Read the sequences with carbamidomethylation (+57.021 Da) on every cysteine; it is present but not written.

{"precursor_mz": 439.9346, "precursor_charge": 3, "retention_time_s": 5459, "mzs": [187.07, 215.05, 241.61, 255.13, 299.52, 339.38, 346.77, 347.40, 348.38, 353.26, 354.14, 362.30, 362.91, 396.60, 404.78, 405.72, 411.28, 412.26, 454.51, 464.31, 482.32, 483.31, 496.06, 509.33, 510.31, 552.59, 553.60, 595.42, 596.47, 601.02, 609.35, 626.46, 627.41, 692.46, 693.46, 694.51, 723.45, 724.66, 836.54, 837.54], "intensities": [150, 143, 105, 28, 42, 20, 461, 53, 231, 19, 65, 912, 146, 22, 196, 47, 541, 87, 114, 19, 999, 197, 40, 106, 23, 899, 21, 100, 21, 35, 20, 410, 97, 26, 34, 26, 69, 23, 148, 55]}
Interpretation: DVLKGLPIAGVHV 0.99
Modified residues: none | Mass error: +0.3 ppm | Share of listed intensity explained: 85% | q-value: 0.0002 | Organism: Schizosaccharomyces pombe | Observed mass: 1316.782 Da | Order not fixed by the main ion series: D1-V2, K4-L6
Ion assignments: 482.32 (y5), 362.30 (b7++), 552.59 (y11++), 411.28 (y4), 346.77 (y7++), 626.46 (b6), 483.31 (y5 iso1), 187.07 (a2), 836.54 (b8), 215.05 (b2), 454.51 (b9++), 241.61 (y5++), 595.42 (y6), 627.41 (b6 iso1), 412.26 (y4 iso1), 723.45 (b7), 354.14 (y3), 837.54 (b8 iso1), 496.06 (y10++), 601.02 (b12++), 255.13 (y2), 692.46 (y7), 596.47 (y6 iso1), 464.31 (y5-H2O)

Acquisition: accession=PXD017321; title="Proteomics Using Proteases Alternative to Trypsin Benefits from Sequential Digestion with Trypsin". Sample species: Schizosaccharomyces pombe OY26. Sample conditions: strain: oy26; material: whole cell lysate; extract: in-gel digest with AspN. Digestion of the proteins employed Asp-N. The fragmentation method was CID, and the measurements were made on LTQ Orbitrap Elite. Fragment m/z values are accurate only to about 0.5.